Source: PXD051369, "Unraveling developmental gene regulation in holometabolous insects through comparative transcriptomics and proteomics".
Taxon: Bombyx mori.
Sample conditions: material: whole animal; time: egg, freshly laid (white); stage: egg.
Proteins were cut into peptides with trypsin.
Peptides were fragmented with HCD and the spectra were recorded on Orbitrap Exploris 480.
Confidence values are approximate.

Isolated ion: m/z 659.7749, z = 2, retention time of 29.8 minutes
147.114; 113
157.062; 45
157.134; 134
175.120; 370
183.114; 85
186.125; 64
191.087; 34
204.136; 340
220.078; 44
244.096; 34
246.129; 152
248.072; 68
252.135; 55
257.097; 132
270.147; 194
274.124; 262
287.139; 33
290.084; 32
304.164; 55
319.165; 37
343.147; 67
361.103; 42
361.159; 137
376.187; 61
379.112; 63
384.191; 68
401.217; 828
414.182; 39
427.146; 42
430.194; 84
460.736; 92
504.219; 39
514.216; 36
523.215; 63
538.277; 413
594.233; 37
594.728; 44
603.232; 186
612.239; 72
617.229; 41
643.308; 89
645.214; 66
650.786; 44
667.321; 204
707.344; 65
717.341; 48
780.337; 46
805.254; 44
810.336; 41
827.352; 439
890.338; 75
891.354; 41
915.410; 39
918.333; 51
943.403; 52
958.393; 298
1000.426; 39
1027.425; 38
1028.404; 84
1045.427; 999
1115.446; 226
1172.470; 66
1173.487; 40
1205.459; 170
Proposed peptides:
1. LC[Carbamidomethyl]SMC[Carbamidomethyl]EHPER 99%
Mods: carbamidomethylation on C2 and carbamidomethylation on C5; Monoisotopic mass: 1317.5264 Da; Mass error: +6.7 ppm; Cleavages seen: 9 of 9; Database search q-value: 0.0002; From protein: Transferrin (692564, O97158); Location: 203-212; Protein's organism: Bombyx mori; Measured neutral mass: 1317.535 Da; Stretches of unproven order: none
Peaks accounted for:
147.114; 113 = none
157.062; 45 = none
157.134; 134 = none
175.120; 370 = y_1
183.114; 85 = none
186.125; 64 = none
191.087; 34 = none
204.136; 340 = none
220.078; 44 = internal-C[Carbamidomethyl]S-CO
244.096; 34 = none
246.129; 152 = a_2
248.072; 68 = internal-C[Carbamidomethyl]S
252.135; 55 = none
257.097; 132 = none
270.147; 194 = none
274.124; 262 = b_2
287.139; 33 = y_2-NH3
290.084; 32 = internal-C[Carbamidomethyl]E
304.164; 55 = y_2
319.165; 37 = none
343.147; 67 = b_3-H2O
361.103; 42 = internal-C[Carbamidomethyl]SM-H2O
361.159; 137 = b_3
376.187; 61 = none
379.112; 63 = internal-C[Carbamidomethyl]SM
384.191; 68 = y_3-NH3
401.217; 828 = y_3
414.182; 39 = y_6^2
427.146; 42 = internal-C[Carbamidomethyl]EH
430.194; 84 = none
460.736; 92 = none
504.219; 39 = none
514.216; 36 = y_8-H2O^2
523.215; 63 = y_8^2
538.277; 413 = y_4
594.233; 37 = y_9-H2O^2
594.728; 44 = none
603.232; 186 = y_9^2
612.239; 72 = none
617.229; 41 = none
643.308; 89 = none
645.214; 66 = none
650.786; 44 = none
667.321; 204 = y_5
707.344; 65 = none
717.341; 48 = none
780.337; 46 = none
805.254; 44 = none
810.336; 41 = none
827.352; 439 = y_6
890.338; 75 = a_7
891.354; 41 = none
915.410; 39 = none
918.333; 51 = b_7
943.403; 52 = none
958.393; 298 = y_7
1000.426; 39 = none
1027.425; 38 = y_8-H2O
1028.404; 84 = y_8-NH3
1045.427; 999 = y_8
1115.446; 226 = none
1172.470; 66 = none
1173.487; 40 = none
1205.459; 170 = y_9